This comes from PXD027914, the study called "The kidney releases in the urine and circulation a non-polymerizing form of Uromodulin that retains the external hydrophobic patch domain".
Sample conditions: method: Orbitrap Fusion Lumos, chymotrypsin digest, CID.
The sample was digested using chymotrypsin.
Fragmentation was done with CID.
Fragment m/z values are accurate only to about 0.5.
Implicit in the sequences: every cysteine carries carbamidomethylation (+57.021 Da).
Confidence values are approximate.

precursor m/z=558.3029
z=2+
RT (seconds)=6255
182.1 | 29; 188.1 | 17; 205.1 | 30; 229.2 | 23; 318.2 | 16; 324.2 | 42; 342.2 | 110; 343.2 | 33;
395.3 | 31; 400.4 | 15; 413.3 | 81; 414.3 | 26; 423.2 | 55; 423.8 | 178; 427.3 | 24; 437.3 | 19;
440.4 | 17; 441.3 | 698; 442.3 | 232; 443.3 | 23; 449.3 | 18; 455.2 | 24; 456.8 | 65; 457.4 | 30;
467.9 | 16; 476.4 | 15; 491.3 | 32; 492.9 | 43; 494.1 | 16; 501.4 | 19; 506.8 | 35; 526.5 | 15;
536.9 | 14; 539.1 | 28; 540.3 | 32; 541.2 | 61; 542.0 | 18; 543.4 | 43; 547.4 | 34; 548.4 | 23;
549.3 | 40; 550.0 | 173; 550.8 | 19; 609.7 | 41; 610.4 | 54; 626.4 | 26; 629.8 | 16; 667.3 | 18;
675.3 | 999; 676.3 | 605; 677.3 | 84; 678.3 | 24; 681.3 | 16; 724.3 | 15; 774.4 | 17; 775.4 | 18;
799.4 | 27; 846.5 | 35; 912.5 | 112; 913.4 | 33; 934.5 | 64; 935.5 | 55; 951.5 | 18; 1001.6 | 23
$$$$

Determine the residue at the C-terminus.
The residue is tyrosine (Y).

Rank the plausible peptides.
EVLVPEGPLY (prob. 0.99)

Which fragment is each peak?
ion	m/z
y1	182.1
b2	229.2
b3-H2O	324.2
b3	342.2
a4	413.3
b4-H2O	423.2
b4	441.3
b4 M+1	442.3
precursor-H2O^2+	549.3
y6	675.3
b9	934.5

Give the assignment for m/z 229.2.
For m/z 229.2, the assignment is b2: the first 2 residues (EV), charge 1+.

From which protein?
Immunoglobulin superfamily member 8 (IGSF8, Q969P0), residues 29 to 38.

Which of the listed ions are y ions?
y1 and y6.

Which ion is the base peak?
It is y6 at m/z 675.3: the last 6 residues (PEGPLY), charge 1+.